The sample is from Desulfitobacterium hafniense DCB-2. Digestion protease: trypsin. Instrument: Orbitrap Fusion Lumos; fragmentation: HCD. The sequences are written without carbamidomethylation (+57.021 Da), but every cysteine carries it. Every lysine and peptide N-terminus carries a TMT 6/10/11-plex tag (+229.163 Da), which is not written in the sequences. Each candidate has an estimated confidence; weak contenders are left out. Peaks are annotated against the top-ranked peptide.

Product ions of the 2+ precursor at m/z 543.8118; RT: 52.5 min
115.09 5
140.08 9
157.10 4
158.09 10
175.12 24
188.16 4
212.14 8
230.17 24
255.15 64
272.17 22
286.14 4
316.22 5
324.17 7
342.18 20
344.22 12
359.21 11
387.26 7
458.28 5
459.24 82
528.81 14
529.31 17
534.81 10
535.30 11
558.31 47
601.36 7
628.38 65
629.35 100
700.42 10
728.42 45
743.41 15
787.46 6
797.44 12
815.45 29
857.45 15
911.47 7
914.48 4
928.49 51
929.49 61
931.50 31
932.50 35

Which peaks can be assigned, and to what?
- 175.12: y1
- 272.17: y2
- 359.21: y3
- 458.28: y4
- 529.31: y5
- 628.38: y6
- 743.41: y7
- 344.22: b1
- 459.24: b2
- 558.31: b3
- 629.35: b4
- 728.42: b5
- 815.45: b6
- 158.09: y1-NH3
- 255.15: y2-NH3
- 342.18: y3-NH3
- 797.44: b6-H2O
- 316.22: a1
- 601.36: a4
- 700.42: a5
- 787.46: a6
- 534.81: prec-H2O 2+
- 535.30: prec-NH3 2+
- 286.14: int. DVA
- 230.17: tag ion

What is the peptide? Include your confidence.
* NDVAVSPR, very high

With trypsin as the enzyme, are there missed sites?
None.

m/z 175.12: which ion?
m/z 175.12, ion y1, the last residue (R), charge 1+.

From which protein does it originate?
Isoleucine--tRNA ligase (ileS, B8FT35), residues 628 to 635.

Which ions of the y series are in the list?
y1, y2, y3, y4, y5, y6 and y7.